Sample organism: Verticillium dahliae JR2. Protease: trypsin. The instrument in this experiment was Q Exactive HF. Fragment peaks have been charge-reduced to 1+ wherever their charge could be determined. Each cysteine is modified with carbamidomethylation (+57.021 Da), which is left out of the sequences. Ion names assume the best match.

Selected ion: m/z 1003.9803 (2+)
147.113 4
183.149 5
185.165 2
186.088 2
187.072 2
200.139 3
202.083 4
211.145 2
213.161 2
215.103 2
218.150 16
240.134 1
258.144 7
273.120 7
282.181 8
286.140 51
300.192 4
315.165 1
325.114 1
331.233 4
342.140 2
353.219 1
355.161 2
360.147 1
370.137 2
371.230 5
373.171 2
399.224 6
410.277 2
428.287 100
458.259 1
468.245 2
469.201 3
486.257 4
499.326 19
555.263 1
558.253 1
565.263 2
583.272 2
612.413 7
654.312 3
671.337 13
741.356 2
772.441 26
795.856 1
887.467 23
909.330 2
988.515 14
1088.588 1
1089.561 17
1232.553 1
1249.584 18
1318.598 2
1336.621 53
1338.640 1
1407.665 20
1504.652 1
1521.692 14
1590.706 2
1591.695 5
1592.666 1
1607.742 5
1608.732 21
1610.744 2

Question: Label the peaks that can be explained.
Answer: y1 (147.113), int. PL-CO (183.149), int. VI-CO (185.165), int. NA (186.088), b2 (187.072), y2-H2O (200.139), int. SN (202.083), int. PL (211.145), int. VI (213.161), int. DV (215.103), y2 (218.150), a3 (258.144), int. SNA (273.120), int. LAP (282.181), b3 (286.140), int. VIS (300.192), int. ISN (315.165), y3 (331.233), int. APLA (353.219), a4 (371.230), b4 (399.224), y4-H2O (410.277), y4 (428.287), a5 (458.259), b5-H2O (468.245), b5 (486.257), y5 (499.326), b6-NH3 (583.272), y6 (612.413), b7-NH3 (654.312), b7 (671.337), y7 (772.441), y8 (887.467), y9 (988.515), y10 (1089.561), y11 (1249.584), y12 (1336.621), y13 (1407.665), y14 (1521.692), y15 (1608.732)

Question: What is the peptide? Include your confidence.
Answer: ADVISNASCTTN[+0.9840]CLAPLAK
Chance of being right: 0.99
Lower-ranked matches: none found

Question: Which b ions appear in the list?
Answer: b2, b3, b4, b5 and b7.